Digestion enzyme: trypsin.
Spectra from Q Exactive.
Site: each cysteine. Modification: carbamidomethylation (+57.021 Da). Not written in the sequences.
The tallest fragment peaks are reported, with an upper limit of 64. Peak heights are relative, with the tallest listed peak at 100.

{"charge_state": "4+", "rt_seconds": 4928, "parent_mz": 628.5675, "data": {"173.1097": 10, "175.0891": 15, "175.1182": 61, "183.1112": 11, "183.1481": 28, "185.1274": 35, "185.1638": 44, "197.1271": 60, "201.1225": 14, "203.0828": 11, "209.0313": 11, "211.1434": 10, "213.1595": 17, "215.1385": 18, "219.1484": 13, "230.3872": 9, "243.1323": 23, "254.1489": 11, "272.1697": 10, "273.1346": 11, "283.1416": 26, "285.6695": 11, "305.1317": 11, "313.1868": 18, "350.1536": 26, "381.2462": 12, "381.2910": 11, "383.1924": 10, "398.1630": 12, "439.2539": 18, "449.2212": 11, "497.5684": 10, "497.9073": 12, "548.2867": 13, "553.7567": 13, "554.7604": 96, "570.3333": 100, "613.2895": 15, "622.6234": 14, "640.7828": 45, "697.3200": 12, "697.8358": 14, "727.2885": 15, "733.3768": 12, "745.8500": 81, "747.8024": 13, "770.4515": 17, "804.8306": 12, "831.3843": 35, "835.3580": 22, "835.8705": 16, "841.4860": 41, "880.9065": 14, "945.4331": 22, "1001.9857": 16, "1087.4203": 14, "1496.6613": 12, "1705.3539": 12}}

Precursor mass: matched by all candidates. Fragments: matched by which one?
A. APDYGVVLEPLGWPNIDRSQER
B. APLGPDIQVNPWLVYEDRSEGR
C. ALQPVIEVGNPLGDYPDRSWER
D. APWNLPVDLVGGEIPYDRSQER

Best fit: C

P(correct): 99%
Ion assignments: y1 at 175.1182 | b2 at 185.1274 | b3 at 313.1868 | internal PLGD at 383.1924 | internal PVIE at 439.2539 | y12+++ at 497.5684 | y12+++ iso1 at 497.9073 | y8++ at 554.7604 | y10++ at 640.7828 | y11++ at 697.3200 | y5 at 733.3768 | y12++ at 745.8500 | y14++ at 831.3843 | y15++ at 880.9065 | y16++ at 945.4331 | y17++ at 1001.9857